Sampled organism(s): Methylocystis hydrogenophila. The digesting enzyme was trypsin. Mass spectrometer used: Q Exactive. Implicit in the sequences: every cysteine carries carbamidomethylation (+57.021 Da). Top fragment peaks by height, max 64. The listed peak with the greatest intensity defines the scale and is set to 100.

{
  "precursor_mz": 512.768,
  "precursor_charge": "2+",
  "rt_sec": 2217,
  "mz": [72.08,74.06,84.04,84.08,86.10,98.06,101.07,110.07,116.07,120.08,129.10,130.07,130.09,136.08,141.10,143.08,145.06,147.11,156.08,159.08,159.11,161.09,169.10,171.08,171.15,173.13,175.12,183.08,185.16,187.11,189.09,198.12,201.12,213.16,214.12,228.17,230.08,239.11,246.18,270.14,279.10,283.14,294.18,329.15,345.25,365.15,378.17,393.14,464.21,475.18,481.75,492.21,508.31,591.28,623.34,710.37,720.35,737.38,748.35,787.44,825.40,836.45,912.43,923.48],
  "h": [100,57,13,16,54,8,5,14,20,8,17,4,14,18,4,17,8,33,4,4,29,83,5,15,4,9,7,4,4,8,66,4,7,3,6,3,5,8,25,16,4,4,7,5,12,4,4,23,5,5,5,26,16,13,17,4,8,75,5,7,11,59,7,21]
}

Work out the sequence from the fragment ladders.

Neutral mass 1023.521 Da (precursor m/z 512.768, 2+).

From a start of water plus a proton (19.018), the y ions read from the C-terminal end:
y1 147.11: +128.09 = K
y2 246.18: +99.07 = V
y3 345.25: +99.07 = V
y4 508.31: +163.06 = Y
y5 623.34: +115.03 = D
y6 737.38: +114.04 = N
y7 836.45: +99.07 = V
y8 923.48: +87.03 = S
From the end of the y ladder to the whole peptide (MH+): 101.05 = T

The peptide that matches is TSVNDYVVK, with a calculated mass of 1023.524 Da.

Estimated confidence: secure
Assigned peaks: y1 147.11, y2 246.18, y3 345.25, y4 508.31, y5 623.34, y6 737.38, y7 836.45, y8 923.48, b2 189.09, y1-H2O 129.10, y1-NH3 130.09, y2-H2O 228.17, y6-NH3 720.35, b2-H2O 171.08, b3-H2O 270.14, a1 74.06, a2 161.09, internal-SV-CO 159.11, internal-SV-H2O 169.10, internal-SV 187.11, internal-VN 214.12, internal-ND 230.08, internal-DY 279.10, internal-VND 329.15, internal-DYV 378.17, internal-NDY 393.14, internal-VNDY 492.21, immonium V 72.08, immonium K-NH3 84.08, immonium Y 136.08